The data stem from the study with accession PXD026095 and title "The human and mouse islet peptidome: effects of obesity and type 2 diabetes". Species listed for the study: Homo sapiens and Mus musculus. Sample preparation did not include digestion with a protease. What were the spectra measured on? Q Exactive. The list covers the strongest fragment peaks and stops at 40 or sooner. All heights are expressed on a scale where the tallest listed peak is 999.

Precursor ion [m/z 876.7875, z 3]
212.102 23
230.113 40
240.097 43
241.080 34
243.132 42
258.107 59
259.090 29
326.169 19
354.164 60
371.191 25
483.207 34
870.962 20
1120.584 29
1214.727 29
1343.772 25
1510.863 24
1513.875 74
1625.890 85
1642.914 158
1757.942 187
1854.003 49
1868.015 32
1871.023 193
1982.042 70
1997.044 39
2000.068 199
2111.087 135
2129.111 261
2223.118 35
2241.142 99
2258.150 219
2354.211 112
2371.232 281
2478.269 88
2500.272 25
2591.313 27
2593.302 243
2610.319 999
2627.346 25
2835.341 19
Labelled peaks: a2 = 230.113 | b2-H2O = 240.097 | b2-NH3 = 241.080 | int EL = 243.132 | b2 = 258.107 | int EE = 259.090 | b3-NH3 = 354.164 | b3 = 371.191 | b4-NH3 = 483.207 | y15-NH3 2+ = 870.962 | y10 = 1214.727 | y11 = 1343.772 | y13 = 1513.875 | y14-NH3 = 1625.890 | y14 = 1642.914 | y15 = 1757.942 | y16-NH3 = 1854.003 | y16 = 1871.023 | y17-H2O = 1982.042 | y17 = 2000.068 | y18-H2O = 2111.087 | y18 = 2129.111 | y19-NH3 = 2241.142 | y19 = 2258.150 | y20-NH3 = 2354.211 | y20 = 2371.232 | b21-H2O = 2478.269 | y21 = 2500.272
Proposed sequence: QELEEELDEAVERSLQSILRKN
Confidence: 0.99
Modified residues: none | Elemental formula: C110H186N32O42 | Mass error: +0.2 ppm | Bond coverage: 11 of 21 | Protein: Neuroendocrine convertase 2 (Pcsk2, P21661) | Protein positions: 616-637 | Organism: Mus musculus | Precursor neutral mass: 2627.341 Da